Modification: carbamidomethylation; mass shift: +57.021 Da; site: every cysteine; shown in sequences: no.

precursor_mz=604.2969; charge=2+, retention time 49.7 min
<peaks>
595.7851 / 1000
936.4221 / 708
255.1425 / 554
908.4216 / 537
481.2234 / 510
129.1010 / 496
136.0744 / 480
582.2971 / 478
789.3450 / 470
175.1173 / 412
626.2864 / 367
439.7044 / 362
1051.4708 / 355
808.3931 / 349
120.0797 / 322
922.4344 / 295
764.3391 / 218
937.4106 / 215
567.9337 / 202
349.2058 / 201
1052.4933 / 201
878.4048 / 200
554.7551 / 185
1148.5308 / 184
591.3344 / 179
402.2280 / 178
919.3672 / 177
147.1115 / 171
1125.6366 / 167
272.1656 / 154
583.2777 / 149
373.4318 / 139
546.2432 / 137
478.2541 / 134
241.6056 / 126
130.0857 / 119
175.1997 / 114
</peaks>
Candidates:
#1 RENPEYFPR (99%)
Mods: none
Elemental formula: C54H78N16O16
Precursor mass error: +0.9 ppm
Share of listed intensity explained: 58%
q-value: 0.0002
Source protein: Mitochondrial dynamics protein MIEF1 (MIEF1, Q9NQG6)
Position in protein: 235-243
Organism: Homo sapiens
Observed mass: 1206.579 Da
Order not shown by the fragments: P4-E5
Annotated peaks:
- immonium F, 120.0797
- immonium Y, 136.0744
- y1, 175.1173
- y2-NH3, 255.1425
- y2, 272.1656
- y4, 582.2971
- prec-NH3++, 595.7851
- b5, 626.2864
- b6, 789.3450
- y6, 808.3931
- a7, 908.4216
- y7, 922.4344
- b7, 936.4221
- y8, 1051.4708

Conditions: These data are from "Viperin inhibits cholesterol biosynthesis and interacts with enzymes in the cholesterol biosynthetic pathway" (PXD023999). The origin of the sample is Homo sapiens. Conditions of this sample: strain: HEK293T; material: cells; genotype: 3x-FLAG-viperin overexpression; treatment: anti-FLAG pull-down; extract: anti-FLAG immunoprecipitation. The proteins were cleaved with trypsin. The peptide ions were fragmented by HCD; the mass spectrometer was Orbitrap Fusion.